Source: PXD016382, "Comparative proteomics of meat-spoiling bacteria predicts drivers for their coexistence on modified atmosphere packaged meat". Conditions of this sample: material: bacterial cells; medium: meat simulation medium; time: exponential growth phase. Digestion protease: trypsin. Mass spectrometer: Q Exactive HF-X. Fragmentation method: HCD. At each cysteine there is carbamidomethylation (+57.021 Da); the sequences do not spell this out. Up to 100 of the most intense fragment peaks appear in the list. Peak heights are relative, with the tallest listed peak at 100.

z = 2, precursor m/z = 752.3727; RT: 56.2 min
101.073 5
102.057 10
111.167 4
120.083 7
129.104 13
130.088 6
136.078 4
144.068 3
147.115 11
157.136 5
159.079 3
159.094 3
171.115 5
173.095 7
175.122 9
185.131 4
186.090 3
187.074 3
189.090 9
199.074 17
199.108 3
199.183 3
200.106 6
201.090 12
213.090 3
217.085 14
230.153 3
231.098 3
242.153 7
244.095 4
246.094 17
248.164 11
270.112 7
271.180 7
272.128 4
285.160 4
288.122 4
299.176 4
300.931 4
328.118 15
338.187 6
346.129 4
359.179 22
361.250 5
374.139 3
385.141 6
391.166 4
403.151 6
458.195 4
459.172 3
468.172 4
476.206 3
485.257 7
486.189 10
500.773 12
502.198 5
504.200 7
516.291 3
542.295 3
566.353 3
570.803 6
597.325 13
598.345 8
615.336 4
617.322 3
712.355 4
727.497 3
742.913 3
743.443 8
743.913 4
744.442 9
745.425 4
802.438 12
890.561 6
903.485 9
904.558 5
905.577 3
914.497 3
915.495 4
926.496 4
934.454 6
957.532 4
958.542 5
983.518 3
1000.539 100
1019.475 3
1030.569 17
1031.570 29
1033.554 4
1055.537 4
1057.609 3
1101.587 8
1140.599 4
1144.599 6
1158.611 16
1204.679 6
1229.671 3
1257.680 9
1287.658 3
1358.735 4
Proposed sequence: DTEGTPTGFLFYR
Reliability: high
Chemical formula: C69H98N16O22; Calculated mass: 1502.7042 Da; Precursor mass error: +17.7 ppm; Share of listed intensity explained: 46%; Backbone bonds with an ion: 10 of 12; Neutral mass: 1502.731 Da; Stretches of unproven order: D1-T2, G8-F9
Peak annotations: y1+ = 175.122; y2+ = 338.187; y3+ = 485.257; y4+ = 598.345; y6+ = 802.438; y7+ = 903.485; y8+ = 1000.539; y8++ = 500.773; y9+ = 1101.587; y10+ = 1158.611; y11+ = 1287.658; b2+ = 217.085; b3+ = 346.129; b4+ = 403.151; b5+ = 504.200; b10+ = 1019.475; y8-NH3+ = 983.518; y9-H2O++ = 542.295; y10-H2O+ = 1140.599; y10-H2O++ = 570.803; b2-H2O+ = 199.074; b3-H2O+ = 328.118; b4-H2O+ = 385.141; b5-H2O+ = 486.189; a2+ = 189.090; a5+ = 476.206; internal GT = 159.079; internal EG = 187.074; internal TEG-H2O = 270.112; internal TEG = 288.122; internal PTGFL = 516.291; immonium E = 102.057; immonium F = 120.083; immonium Y = 136.078